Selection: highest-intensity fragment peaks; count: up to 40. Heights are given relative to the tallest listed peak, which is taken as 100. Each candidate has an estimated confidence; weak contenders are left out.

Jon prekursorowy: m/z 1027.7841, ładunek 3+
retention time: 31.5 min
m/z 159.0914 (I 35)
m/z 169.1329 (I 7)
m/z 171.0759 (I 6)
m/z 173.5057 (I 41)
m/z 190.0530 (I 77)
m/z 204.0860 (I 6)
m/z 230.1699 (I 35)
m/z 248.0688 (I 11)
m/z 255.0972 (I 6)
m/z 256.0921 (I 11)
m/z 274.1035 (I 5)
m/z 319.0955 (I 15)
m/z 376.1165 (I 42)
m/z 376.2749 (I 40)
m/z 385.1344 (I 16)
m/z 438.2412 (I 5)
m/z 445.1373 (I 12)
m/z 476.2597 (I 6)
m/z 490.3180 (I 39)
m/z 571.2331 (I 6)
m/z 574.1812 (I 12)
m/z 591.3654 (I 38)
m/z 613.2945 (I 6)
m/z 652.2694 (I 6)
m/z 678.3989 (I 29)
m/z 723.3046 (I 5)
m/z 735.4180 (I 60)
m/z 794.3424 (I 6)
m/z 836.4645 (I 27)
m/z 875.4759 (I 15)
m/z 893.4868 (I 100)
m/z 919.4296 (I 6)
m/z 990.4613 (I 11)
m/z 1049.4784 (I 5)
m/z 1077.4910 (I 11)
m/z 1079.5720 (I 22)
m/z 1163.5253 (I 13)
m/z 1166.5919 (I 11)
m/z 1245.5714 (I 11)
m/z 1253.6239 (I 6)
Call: [Acetyl]-M[Oxidation]EGSEPVAAHQGEEASC[Carbamidomethyl]SSWGTGSTNK[TMT6plex] [confident, 99%]
Modifications: acetylation on the N-terminus, oxidation on M1, carbamidomethylation on C17 and a TMT 6/10/11-plex tag on K27
Monoisotopic mass: 3080.3290 Da
Matched intensity: 82%
Cleavages seen: 14 of 26
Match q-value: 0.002
Species: Homo sapiens
Observed mass: 3080.330 Da
Fragment assignments: 159.0914 (imm(W)); 190.0530 (b1); 230.1699 (tag ion); 248.0688 (internal-SC[Carbamidomethyl]); 255.0972 (b2-CH4SO); 256.0921 (internal-EGS-H2O); 274.1035 (internal-EGS); 319.0955 (b2); 376.1165 (b3); 376.2749 (y1); 438.2412 (y7-H2O++); 445.1373 (b4-H2O); 476.2597 (internal-PVAAH); 490.3180 (y2); 574.1812 (b5-H2O); 591.3654 (y3); 678.3989 (y4); 735.4180 (y5); 836.4645 (y6); 875.4759 (y7-H2O); 893.4868 (y7); 1079.5720 (y8); 1166.5919 (y9); 1245.5714 (y22++); 1253.6239 (y10)

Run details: Taxonomy: Homo sapiens. The sample: material: pituitary tumour tissue; clinical group: non-functioning pituitary tumour; extract: TiO2 phosphopeptide enrichment; tmt channels: non-invasive/non-recurrent (126), invasive (127, 129), recurrent (130); fraction: bRPLC fraction 5. Proteolytic enzyme: trypsin. Spectra from LTQ Orbitrap, fragmentation method HCD.